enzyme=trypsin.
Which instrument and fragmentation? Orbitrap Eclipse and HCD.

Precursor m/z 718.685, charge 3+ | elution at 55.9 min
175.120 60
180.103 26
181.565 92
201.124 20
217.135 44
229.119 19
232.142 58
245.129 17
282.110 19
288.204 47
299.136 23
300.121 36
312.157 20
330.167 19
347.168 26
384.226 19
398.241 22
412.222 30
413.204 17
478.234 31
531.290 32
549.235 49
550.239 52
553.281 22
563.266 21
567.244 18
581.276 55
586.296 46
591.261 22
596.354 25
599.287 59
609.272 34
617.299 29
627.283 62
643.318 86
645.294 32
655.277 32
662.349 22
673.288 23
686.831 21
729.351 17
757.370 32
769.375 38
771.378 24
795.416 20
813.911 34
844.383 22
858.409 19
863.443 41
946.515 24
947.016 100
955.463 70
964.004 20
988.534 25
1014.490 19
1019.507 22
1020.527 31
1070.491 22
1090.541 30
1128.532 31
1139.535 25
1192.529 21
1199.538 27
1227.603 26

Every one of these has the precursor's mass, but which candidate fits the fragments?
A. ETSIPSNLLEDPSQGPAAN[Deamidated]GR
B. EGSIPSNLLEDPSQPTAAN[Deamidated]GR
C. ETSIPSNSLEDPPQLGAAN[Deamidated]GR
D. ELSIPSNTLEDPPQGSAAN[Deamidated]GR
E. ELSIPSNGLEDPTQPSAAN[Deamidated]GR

Candidate A.

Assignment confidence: 99%
Fragment matches:
| m/z | ion |
|---|---|
| 175.120 | y1 |
| 232.142 | y2 |
| 299.136 | internal PSN |
| 300.121 | b3-H2O |
| 347.168 | y3 |
| 412.222 | internal IPSN |
| 413.204 | b4-H2O |
| 478.234 | y10(2+) |
| 586.296 | y6 |
| 591.261 | y12-H2O(2+) |
| 643.318 | y7 |
| 729.351 | b7 |
| 771.378 | y8 |
| 858.409 | y9 |
| 955.463 | y10 |
| 1070.491 | y11 |
| 1199.538 | y12 |